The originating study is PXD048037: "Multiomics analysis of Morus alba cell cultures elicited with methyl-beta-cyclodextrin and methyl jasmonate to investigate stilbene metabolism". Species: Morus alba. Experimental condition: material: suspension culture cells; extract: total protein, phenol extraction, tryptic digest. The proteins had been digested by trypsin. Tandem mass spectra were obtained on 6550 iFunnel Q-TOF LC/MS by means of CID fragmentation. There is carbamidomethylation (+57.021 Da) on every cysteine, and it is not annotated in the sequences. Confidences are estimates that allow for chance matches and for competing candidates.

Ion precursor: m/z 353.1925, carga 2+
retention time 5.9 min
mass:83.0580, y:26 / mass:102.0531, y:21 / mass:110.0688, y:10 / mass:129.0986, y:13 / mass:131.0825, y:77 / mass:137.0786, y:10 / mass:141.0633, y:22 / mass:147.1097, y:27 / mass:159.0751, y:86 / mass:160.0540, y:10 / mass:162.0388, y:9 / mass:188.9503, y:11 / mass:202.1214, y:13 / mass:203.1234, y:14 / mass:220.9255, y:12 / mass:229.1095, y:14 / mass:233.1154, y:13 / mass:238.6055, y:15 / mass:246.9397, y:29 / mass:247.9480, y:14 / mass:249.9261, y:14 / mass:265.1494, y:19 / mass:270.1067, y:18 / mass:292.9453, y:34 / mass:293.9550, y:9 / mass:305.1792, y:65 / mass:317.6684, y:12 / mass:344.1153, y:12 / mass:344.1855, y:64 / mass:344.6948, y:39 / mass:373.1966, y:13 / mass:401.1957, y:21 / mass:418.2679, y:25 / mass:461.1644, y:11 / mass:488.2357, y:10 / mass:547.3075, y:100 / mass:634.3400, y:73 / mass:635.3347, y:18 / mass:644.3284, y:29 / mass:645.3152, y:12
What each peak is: {"y(1)": 147.1097, "y(3)": 305.1792, "y(4)": 418.2679, "y(5)": 547.3075, "b(2)": 159.0751, "b(4)": 401.1957, "b(5)": 488.2357, "y(5)-H2O^2": 265.1494, "b(2)-H2O": 141.0633, "b(3)-H2O": 270.1067, "a(2)": 131.0825, "precursor-H2O^2": 344.1855, "imm(E)": 102.0531}
Leading candidate: SAELSAK
Estimated probability: 80%
Lower-ranked matches: TADITGK (prob. 5%)